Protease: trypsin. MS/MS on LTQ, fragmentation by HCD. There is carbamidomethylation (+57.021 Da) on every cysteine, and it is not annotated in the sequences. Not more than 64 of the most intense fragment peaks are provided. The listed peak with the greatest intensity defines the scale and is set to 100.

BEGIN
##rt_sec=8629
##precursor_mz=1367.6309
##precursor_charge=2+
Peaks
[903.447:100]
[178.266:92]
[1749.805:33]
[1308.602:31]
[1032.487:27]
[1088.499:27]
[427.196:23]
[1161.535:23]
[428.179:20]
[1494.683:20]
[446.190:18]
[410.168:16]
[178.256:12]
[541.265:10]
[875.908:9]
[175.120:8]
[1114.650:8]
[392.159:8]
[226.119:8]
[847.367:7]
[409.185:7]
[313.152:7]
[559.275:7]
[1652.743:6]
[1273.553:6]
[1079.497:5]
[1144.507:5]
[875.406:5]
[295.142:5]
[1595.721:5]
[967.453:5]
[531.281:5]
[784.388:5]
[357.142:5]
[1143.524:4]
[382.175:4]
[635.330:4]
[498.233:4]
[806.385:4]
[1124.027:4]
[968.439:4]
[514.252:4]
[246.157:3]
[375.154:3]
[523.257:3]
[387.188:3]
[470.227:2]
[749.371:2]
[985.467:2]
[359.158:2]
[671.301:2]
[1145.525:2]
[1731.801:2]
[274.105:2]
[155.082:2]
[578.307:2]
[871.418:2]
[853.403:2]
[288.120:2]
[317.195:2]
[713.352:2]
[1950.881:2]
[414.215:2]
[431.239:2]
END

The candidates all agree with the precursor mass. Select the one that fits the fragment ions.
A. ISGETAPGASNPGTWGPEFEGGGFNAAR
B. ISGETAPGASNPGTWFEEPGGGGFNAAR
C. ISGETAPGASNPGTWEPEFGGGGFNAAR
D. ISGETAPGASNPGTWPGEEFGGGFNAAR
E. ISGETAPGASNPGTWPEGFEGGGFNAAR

ISGETAPGASNPGTWFEEPGGGGFNAAR (B).

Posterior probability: 99%
Fragment assignments: 155.082 is int. PG, 175.120 is y1, 226.119 is int. APG, 246.157 is y2, 274.105 is int. SGE, 288.120 is int. GET, 313.152 is int. PGAS, 317.195 is y3, 359.158 is int. GETA, 375.154 is int. SGET, 387.188 is b4, 414.215 is y4-NH3, 427.196 is int. PGASN, 431.239 is y4, 470.227 is b5-H2O, 531.281 is a6, 541.265 is b6-H2O, 559.275 is b6, 578.307 is y5, 635.330 is y6, 713.352 is b8, 749.371 is y8, 784.388 is b9, 853.403 is b10-H2O, 871.418 is b10, 875.406 is y17++, 875.908 is y17++ M+1, 903.447 is y10, 967.453 is b11-H2O, 968.439 is b11-NH3, 985.467 is b11, 1032.487 is y11, 1079.497 is y22-H2O++, 1088.499 is y22++, 1124.027 is y23++, 1143.524 is y12-H2O, 1144.507 is y12-NH3, 1161.535 is y12, 1308.602 is y13, 1494.683 is y14, 1595.721 is y15, 1652.743 is y16, 1731.801 is y17-H2O, 1749.805 is y17, 1950.881 is y19